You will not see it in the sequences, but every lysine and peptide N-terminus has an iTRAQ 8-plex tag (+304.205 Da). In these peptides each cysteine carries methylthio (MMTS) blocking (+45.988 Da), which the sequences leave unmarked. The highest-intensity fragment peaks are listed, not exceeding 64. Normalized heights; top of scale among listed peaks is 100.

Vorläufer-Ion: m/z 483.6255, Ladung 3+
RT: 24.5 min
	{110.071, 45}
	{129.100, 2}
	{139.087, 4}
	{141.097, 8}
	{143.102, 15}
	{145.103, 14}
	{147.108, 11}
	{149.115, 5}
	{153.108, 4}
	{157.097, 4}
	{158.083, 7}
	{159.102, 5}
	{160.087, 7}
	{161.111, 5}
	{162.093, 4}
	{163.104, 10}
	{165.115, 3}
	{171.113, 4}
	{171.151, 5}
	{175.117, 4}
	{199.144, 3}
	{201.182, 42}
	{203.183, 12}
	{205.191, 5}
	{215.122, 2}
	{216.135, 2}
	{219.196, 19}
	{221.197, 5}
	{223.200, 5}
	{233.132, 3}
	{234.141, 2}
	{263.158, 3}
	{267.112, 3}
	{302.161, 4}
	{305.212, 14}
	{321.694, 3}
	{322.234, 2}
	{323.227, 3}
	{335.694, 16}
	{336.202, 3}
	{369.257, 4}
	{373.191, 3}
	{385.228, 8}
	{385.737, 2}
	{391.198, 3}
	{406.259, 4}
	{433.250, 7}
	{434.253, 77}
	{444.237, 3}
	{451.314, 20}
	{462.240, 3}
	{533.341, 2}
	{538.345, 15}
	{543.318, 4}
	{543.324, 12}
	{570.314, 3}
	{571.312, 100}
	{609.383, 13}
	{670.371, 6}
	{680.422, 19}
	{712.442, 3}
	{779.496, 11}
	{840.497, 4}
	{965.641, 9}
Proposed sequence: EHVVAASK [high, 99%]
Modified residues: only the fixed ones | Elemental formula: C50[13C]14H109N17[15N]2O18 | Monoisotopic mass: 1447.8608 Da | Mass error: -4.2 ppm | Backbone bonds with an ion: 7 of 7 | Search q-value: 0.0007 | Order not fixed by the main ion series: none
Peak annotations: 571.31 = b2; 434.25 = b1; 110.07 = H immonium; 451.31 = y1; 680.42 = y4; 335.69 = b3++; 538.35 = y2; 305.21 = cleaved tag; 609.38 = y3; 779.50 = y5; 385.23 = b4++; 670.37 = b3; 840.50 = b5; 171.11 = int(VA); 543.32 = a2; 406.26 = a1; 336.20 = int(HVV); 199.14 = int(VV)

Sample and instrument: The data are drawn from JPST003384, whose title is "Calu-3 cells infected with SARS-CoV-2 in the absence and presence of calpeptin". The sample material stems from Homo sapiens. Conditions of this sample: strain: Calu-3; material: cells. Protease for the digest: trypsin. Data acquired on TripleTOF 5600.